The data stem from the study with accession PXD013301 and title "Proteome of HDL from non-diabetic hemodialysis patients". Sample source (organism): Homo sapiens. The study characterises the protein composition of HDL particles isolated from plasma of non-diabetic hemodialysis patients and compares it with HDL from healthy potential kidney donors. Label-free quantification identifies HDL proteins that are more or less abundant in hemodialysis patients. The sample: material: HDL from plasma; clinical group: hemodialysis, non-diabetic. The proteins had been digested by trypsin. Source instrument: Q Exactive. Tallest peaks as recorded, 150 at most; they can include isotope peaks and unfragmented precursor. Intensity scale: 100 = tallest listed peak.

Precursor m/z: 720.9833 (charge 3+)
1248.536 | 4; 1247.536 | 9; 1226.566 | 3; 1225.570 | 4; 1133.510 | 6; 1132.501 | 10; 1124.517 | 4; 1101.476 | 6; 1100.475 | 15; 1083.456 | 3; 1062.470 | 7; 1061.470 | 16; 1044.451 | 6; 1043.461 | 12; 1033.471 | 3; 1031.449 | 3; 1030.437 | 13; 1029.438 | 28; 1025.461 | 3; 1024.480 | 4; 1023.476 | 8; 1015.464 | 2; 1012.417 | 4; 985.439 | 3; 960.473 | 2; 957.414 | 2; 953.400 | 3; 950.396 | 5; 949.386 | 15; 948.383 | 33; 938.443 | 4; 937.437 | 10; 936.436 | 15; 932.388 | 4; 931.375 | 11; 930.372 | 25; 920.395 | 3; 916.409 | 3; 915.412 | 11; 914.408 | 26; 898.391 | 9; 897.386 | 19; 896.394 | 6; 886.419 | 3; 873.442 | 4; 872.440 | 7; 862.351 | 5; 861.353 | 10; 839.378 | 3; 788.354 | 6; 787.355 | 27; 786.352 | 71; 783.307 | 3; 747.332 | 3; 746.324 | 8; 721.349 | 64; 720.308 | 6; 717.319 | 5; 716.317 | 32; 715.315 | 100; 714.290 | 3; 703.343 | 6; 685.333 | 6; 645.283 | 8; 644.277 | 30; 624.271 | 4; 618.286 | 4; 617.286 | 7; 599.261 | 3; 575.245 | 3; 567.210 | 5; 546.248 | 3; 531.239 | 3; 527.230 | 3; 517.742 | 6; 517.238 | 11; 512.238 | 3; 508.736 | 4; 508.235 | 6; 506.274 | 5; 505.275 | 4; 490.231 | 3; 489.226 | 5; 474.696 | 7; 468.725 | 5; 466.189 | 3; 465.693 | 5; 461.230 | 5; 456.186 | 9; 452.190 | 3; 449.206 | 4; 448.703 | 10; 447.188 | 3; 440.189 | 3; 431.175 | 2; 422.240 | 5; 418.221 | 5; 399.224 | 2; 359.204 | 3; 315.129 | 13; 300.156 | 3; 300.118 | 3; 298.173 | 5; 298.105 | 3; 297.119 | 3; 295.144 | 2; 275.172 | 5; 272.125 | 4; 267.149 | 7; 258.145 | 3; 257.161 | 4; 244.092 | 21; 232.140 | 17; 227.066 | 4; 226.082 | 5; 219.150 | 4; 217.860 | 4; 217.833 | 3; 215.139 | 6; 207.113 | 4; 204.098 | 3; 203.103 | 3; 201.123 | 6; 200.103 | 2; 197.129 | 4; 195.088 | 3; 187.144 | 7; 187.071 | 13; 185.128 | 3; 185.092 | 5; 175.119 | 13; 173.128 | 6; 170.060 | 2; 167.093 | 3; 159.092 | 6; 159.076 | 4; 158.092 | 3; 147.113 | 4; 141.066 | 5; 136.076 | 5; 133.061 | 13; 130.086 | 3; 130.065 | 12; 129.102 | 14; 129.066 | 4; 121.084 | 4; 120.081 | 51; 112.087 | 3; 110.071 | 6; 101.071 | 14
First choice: FFGHGAEDSLADQAAN[Ammonia-loss]EWGR
Confidence: 75%
Neutral mass: 2159.928 Da
Fragment ions: 101.071 imm(Q), 110.071 imm(H), 112.087 imm(R-NH3), 120.081 imm(F), 121.084 imm(F)+i, 129.066 int(GA), 158.092 y1-NH3, 159.076 int(AD-CO), 159.092 imm(W), 167.093 int(GH-CO), 173.128 int(SL-CO), 175.119 y1, 185.128 int(LA), 187.071 int(AD), 195.088 int(GH), 200.103 int(QA), 201.123 int(SL), 227.066 int(N[Ammonia-loss]E), 232.140 y2, 244.092 int(DQ), 267.149 a2, 295.144 b2, 298.105 int(AN[Ammonia-loss]E), 300.156 int(LAD), 315.129 int(ADQ), 418.221 y3, 431.175 b8^2, 448.703 y8-H2O^2, 449.206 y8-H2O^2+i, 461.230 a4, 465.693 b9-H2O^2, 474.696 b9^2, 489.226 b4, 490.231 b4+i, 531.239 b10^2, 546.248 b5, 617.286 b6, 618.286 b6+i, 624.271 b12^2, 644.277 y5, 645.283 y5+i, 715.315 y6, 716.317 y6+i, 717.319 y6+2i, 746.324 b7, 747.332 b7+i, 786.352 y7, 787.355 y7+i, 788.354 y7+2i, 861.353 b8, 862.351 b8+i, 896.394 y8-H2O, 897.386 y8-NH3, 898.391 y8-NH3+i, 914.408 y8, 915.412 y8+i, 916.409 y8+2i, 920.395 a9, 930.372 b9-H2O, 931.375 b9-H2O+i, 948.383 b9, 949.386 b9+i, 950.396 b9+2i, 1012.417 y9-NH3, 1029.438 y9, 1030.437 y9+i, 1031.449 y9+2i, 1033.471 a10, 1043.461 b10-H2O, 1061.470 b10, 1062.470 b10+i, 1083.456 y10-NH3, 1100.475 y10, 1101.476 y10+i, 1132.501 b11, 1133.510 b11+i, 1247.536 b12, 1248.536 b12+i